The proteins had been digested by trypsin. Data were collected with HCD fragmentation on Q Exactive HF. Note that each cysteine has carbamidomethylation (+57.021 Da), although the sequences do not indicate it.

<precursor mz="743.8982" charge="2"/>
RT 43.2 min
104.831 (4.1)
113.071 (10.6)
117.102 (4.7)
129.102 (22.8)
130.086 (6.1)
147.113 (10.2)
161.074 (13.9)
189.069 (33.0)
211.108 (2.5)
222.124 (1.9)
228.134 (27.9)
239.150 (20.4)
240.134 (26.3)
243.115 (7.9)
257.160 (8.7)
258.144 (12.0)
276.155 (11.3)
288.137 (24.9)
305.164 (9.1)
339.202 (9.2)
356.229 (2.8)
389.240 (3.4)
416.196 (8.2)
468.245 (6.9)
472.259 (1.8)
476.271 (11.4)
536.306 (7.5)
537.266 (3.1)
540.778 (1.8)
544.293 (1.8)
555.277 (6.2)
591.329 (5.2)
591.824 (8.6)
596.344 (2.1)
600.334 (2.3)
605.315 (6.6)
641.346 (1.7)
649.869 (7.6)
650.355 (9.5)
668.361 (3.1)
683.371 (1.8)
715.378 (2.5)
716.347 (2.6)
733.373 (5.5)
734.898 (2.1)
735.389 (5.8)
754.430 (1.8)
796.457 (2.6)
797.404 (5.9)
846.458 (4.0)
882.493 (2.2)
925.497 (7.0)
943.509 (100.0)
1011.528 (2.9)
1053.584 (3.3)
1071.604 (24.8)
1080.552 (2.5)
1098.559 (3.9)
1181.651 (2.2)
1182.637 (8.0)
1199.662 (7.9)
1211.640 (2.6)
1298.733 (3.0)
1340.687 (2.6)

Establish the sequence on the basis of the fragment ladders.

The neutral mass is 1485.782 Da for the 2+ precursor at m/z 743.8982.

The y ladder begins at 19.018 (water plus a proton) and is read from the C-terminus:
y1 147.113: +128.095 = K
y2 276.155: +129.042 = E
y3 389.240: +113.085 = L/I
y4 476.271: +87.031 = S
y5 605.315: +129.044 = E
y6 733.373: +128.058 = Q
y7 846.458: +113.085 = L/I
y8 943.509: +97.051 = P
y9 1071.604: +128.095 = K
y10 1199.662: +128.058 = Q
y11 1298.733: +99.071 = V
Gap from the last y ion to MH+: 188.06 = a gap, perhaps G + M

b ladder as read from the N-terminus, with a proton (1.007) as the base:
b2 189.069: +188.062 = a gap, perhaps G + M, or S + T
b3 288.137: +99.068 = V
b4 416.196: +128.059 = Q
b5 544.293: +128.097 = K
b6 641.346: +97.053 = P
b7 754.430: +113.084 = L/I
b8 882.493: +128.063 = Q
b9 1011.528: +129.035 = E
b10 1098.559: +87.031 = S
b11 1211.640: +113.081 = L/I
b12 1340.687: +129.047 = E
Difference between MH+ less water and the last b ion: 128.09 = K

That gives <gap 188.062>VQKPLQESLEK; these steps do not settle the rest. Mass does not tell L from I, so L stands for either.

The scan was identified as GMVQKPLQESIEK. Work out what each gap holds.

GM weighs 188.062, for the gap of 188.062.
Whole peptide: calculated 1485.786 Da, measured 1485.782.

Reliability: 99%
Peak identities: 129.10 y1-H2O, 130.09 y1-NH3, 147.11 y1, 161.07 a2, 189.07 b2, 228.13 internal VQ, 257.16 internal QK, 258.14 y2-H2O, 276.16 y2, 288.14 b3, 339.20 internal PLQ, 356.23 internal VQK, 389.24 y3, 416.20 b4, 468.25 internal PLQE, 472.26 y8^2, 476.27 y4, 536.31 y9^2, 540.78 b10-H2O^2, 544.29 b5, 555.28 internal PLQES, 591.33 y10-H2O^2, 591.82 y10-NH3^2, 600.33 y10^2, 605.32 y5, 641.35 b6, 649.87 y11^2, 668.36 internal PLQESI, 716.35 y6-NH3, 733.37 y6, 734.90 parent-H2O^2, 735.39 parent-NH3^2, 754.43 b7, 846.46 y7, 882.49 b8, 925.50 y8-H2O, 943.51 y8, 1011.53 b9, 1053.58 y9-H2O, 1071.60 y9, 1080.55 b10-H2O, 1098.56 b10, 1181.65 y10-H2O, 1182.64 y10-NH3, 1199.66 y10, 1211.64 b11, 1298.73 y11, 1340.69 b12